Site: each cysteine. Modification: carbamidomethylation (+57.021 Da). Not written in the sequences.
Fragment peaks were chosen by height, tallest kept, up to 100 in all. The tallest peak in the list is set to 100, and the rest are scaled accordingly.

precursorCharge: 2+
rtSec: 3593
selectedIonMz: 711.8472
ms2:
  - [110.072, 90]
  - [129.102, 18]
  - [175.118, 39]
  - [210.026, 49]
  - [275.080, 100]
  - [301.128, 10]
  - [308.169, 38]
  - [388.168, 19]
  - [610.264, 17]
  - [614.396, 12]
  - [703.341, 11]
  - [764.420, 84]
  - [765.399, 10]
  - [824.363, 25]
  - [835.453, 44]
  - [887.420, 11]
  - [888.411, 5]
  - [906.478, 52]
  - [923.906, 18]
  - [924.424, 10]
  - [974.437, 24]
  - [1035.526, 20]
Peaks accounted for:
175.12: y1
764.42: y7
835.45: y8
906.48: y9
1035.53: y10
275.08: b2
388.17: b3
703.34: prec-NH3 2+
308.17: int. GIH
110.07: imm(H)
Match: CNIEAAPGIHGQR
P(correct): 99%
Theoretical neutral mass: 1421.6834 Da; Bonds covered: 6 of 12; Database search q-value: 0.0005; Source protein: Small ribosomal subunit protein uS4 (rpsD, Q88QL2); Residues: 32-44; Precursor neutral mass: 1421.680 Da; Residues the ladder does not order: C1-N2, P7-Q12

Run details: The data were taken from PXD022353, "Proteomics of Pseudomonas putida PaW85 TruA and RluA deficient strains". Sample origin: Pseudomonas putida KT2440. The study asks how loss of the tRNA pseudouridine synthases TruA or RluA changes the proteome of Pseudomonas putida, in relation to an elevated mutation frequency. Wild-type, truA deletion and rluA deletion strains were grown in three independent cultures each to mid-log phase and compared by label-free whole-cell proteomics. Conditions of this sample: strain: PaW85 (KT2440 isogenic); material: whole cells; genotype: rluA deletion; medium: M9 glucose + casamino acids; time: mid-log phase. The digesting enzyme was trypsin. Acquisition was done on LTQ Orbitrap XL.